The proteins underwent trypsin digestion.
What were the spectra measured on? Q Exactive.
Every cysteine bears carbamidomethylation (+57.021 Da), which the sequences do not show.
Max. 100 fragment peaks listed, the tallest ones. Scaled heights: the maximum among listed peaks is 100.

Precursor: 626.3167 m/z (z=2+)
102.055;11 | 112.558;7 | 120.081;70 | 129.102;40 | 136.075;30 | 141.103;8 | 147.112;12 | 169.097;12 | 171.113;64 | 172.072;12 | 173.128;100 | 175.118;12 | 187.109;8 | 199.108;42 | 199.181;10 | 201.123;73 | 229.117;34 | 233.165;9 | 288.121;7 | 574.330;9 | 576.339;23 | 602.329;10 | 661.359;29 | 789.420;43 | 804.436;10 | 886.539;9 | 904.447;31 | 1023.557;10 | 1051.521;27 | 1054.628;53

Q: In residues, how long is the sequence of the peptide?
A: The peptide is 13 residues long.

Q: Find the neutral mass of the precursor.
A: Neutral mass = 2 × (m/z − 1.00728) = 1250.619 Da.

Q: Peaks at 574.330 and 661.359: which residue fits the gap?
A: A difference of 87.029 is observed; it matches serine (S), residue mass 87.032.

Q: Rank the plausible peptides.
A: {"SLFDGASGGLATR": 0.99}

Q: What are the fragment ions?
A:
173.13	a2
201.12	b2
120.08	imm F
171.11	internal GL
789.42	y9
904.45	y10
661.36	y7
1051.52	y11
175.12	y1
574.33	y6

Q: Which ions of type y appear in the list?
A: y1, y6, y7, y9, y10 and y11.

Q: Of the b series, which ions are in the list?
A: b2.